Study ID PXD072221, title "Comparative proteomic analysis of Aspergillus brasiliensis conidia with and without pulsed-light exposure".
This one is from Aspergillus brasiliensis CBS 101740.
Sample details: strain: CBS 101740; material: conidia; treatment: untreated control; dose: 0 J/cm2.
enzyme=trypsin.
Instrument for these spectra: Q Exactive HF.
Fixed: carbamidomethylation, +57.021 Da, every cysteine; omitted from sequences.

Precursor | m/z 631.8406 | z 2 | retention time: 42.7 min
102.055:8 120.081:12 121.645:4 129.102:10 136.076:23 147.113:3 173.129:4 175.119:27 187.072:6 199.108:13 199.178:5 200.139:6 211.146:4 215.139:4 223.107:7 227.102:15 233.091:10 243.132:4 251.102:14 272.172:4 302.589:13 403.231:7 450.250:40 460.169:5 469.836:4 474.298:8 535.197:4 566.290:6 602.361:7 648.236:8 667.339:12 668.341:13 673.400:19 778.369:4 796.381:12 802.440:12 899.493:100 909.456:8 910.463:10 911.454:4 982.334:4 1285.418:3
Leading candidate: YSIPEAQTVVR
ID confidence: 99%
Formula: C56H91N15O18
Theoretical neutral mass: 1261.6667 Da
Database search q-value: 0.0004
Observed mass: 1261.667 Da
Annotated peaks:
y1: 175.119
y4: 474.298
y5: 602.361
y6: 673.400
y7: 802.440
y8: 899.493
y8++: 450.250
b2: 251.102
b2-H2O: 233.091
a2: 223.107
int. PE-CO: 199.108
int. PE: 227.102
imm E: 102.055
imm Y: 136.076